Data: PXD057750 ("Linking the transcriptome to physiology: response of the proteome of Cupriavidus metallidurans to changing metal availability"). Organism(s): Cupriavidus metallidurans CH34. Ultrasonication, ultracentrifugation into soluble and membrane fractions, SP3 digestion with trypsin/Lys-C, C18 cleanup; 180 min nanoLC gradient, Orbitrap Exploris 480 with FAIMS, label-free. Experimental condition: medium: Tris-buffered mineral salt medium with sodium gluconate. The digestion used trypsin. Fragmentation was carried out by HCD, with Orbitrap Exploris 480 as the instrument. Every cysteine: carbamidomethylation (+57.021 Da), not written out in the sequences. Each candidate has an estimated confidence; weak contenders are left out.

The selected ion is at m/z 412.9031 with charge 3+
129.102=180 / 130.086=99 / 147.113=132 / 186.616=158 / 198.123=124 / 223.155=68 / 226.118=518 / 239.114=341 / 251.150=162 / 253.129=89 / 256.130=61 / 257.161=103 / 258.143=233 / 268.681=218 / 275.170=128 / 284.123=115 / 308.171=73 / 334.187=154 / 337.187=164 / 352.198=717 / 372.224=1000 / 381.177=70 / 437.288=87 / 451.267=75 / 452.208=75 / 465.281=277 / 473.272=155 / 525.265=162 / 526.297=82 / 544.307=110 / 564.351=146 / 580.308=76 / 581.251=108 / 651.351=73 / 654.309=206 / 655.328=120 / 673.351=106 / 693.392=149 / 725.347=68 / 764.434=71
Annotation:
- y1 +K, 147.113
- y2 +Q, 275.170
- y3 +P, 372.224
- y3++, 186.616
- y4 +T, 473.272
- y5 +A, 544.307
- y6 +E, 673.351
- b3 +LTH, 352.198
- b4 +L, 465.281
- b5 +V, 564.351
- b6 +E, 693.392
- b7 +A, 764.434
- y1-H2O, 129.102
- y1-NH3, 130.086
- y2-H2O, 257.161
- y2-NH3, 258.143
- y5-H2O, 526.297
- b3-H2O, 334.187
- a4, 437.288
- internal PQ-CO, 198.123
- internal HL-CO, 223.155
- internal PQ, 226.118
- internal TH, 239.114
- internal HL, 251.150
- internal THLV, 451.267
Peptide: LTHLVEATPQK
Probability: 99%
Precursor mass error: +0.1 ppm
Intensity explained: 76%
Source protein: GCN5-related N-acetyltransferase (Rmet_2910, Q1LJ93)
Residues: 30-40
Protein's organism: Cupriavidus metallidurans